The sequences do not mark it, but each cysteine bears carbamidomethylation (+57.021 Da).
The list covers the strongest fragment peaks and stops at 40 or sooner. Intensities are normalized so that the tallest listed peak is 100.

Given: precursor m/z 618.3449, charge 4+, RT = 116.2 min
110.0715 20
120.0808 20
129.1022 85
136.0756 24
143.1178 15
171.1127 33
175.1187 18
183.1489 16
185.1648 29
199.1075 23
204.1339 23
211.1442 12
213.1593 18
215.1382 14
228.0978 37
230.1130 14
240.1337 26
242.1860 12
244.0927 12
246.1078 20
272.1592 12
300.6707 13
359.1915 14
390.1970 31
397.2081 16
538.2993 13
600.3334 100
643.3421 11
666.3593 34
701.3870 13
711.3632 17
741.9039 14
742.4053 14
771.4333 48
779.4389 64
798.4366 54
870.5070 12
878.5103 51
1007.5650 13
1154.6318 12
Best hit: LKDQADGKYVLVAGITPTPLGEGK [strong]
Formula: C111H184N28O35 | Error: +1.1 ppm | Source protein: Monofunctional C1-tetrahydrofolate synthase, mitochondrial (MTHFD1L, Q6UB35) | Neutral mass: 2469.350 Da
Interpreted peaks:
110.0715 20 unknown
120.0808 20 unknown
129.1022 85 y1-H2O
136.0756 24 imm. Y
143.1178 15 unknown
171.1127 33 unknown
175.1187 18 unknown
183.1489 16 unknown
185.1648 29 unknown
199.1075 23 unknown
204.1339 23 y2
211.1442 12 unknown
213.1593 18 unknown
215.1382 14 unknown
228.0978 37 unknown
230.1130 14 unknown
240.1337 26 unknown
242.1860 12 b2
244.0927 12 int(ADG)
246.1078 20 unknown
272.1592 12 int(GIT)
300.6707 13 y6++
359.1915 14 unknown
390.1970 31 y4
397.2081 16 int(TPTP)
538.2993 13 b5-H2O
600.3334 100 y6
643.3421 11 unknown
666.3593 34 unknown
701.3870 13 y7
711.3632 17 unknown
741.9039 14 unknown
742.4053 14 unknown
771.4333 48 unknown
779.4389 64 unknown
798.4366 54 y8
870.5070 12 unknown
878.5103 51 unknown
1007.5650 13 unknown
1154.6318 12 unknown

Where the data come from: Organism: Homo sapiens. Experimental condition: material: fibroblast cells; treatment: interleukin 1-beta; extract: nuclear protein fraction; method: data-dependent LC-MS/MS, Q Exactive, label-free. The sample was digested using trypsin. Precursor fragmentation: HCD.